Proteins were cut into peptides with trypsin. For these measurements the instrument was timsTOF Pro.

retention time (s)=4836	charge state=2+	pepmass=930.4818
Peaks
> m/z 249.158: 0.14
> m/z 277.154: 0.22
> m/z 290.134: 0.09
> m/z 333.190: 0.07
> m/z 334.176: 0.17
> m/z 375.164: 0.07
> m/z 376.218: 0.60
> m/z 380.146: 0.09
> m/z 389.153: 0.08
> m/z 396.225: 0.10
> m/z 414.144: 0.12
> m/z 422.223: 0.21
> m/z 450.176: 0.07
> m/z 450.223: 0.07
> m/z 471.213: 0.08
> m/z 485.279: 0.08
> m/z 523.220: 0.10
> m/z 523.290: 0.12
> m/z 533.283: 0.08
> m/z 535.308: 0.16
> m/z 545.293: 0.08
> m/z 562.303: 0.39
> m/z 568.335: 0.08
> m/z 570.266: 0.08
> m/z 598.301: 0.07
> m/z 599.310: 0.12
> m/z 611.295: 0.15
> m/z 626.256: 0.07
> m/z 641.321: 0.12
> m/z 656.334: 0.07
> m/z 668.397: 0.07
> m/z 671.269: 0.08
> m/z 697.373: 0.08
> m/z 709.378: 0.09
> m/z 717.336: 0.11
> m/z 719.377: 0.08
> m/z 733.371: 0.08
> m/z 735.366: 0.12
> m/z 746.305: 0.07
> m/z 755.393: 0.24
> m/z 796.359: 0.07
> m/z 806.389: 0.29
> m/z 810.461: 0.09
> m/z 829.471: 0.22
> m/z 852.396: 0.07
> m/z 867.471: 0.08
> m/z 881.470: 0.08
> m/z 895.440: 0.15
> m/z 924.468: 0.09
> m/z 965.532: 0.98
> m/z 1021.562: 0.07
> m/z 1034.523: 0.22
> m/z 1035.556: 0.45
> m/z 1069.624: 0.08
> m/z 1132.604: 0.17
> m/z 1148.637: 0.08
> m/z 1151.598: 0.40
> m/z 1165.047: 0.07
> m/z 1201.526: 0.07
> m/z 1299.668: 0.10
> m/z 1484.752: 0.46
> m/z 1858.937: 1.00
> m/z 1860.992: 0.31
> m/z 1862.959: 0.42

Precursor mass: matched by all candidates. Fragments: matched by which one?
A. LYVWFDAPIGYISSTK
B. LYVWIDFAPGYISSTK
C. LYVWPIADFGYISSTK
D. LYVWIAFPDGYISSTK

A, which is LYVWFDAPIGYISSTK. b and y ions that find a matching peak: 11 for A, 7 for B, 7 for C and 7 for D.

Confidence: firm
Ions assigned: 249.16 = a(2); 277.15 = b(2); 334.18 = IGY internal; 376.22 = b(3); 422.22 = y(4); 535.31 = y(5); 562.30 = b(4); 641.32 = y(12)-17^2; 709.38 = b(5); 755.39 = y(7); 806.39 = b(6)-18; 895.44 = b(7); 965.53 = y(9); 1151.60 = y(11); 1484.75 = y(13)